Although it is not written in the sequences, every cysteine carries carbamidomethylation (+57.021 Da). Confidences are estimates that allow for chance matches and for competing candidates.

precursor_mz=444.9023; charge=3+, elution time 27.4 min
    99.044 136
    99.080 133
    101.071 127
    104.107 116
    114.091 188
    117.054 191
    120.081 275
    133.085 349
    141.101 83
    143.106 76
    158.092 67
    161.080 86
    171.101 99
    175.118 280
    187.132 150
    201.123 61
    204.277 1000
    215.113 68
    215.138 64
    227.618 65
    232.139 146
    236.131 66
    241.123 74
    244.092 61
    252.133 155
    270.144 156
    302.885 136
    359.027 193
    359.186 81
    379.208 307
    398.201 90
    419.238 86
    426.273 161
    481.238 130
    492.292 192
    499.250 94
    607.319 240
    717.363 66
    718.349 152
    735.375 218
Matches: {"[Acetyl]-VQQTVQDLFGR": 0.90}
Calculated mass: 1331.6834 Da; Intensity explained: 49%; Bonds covered: 9 of 10; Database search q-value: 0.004; Species: Mus musculus; Order taken from the database: V1-Q2
Annotation: y(3) at 379.208, y(1) at 175.118, imm. F at 120.081, y(5) at 607.319, y(6) at 735.375, y(4) at 492.292, a(1) at 114.091, b(2) at 270.144, b(2)-H2O at 252.133, y(6)-NH3 at 718.349, y(2) at 232.139, b(4)-H2O at 481.238, imm. Q at 101.071, b(4) at 499.250, b(3) at 398.201, y(6)-H2O(2+) at 359.186, y(2)-NH3 at 215.113, y(1)-NH3 at 158.092, y(6)-H2O at 717.363, internal-TV at 201.123, internal-QD at 244.092

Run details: Sample source (organism): Mus musculus. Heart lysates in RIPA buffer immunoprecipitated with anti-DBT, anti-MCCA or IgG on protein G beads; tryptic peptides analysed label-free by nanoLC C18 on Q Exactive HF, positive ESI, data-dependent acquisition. Experimental condition: treatment: anti-MCCA antibody pull-down. The proteins underwent trypsin digestion. Which fragmentation method? HCD.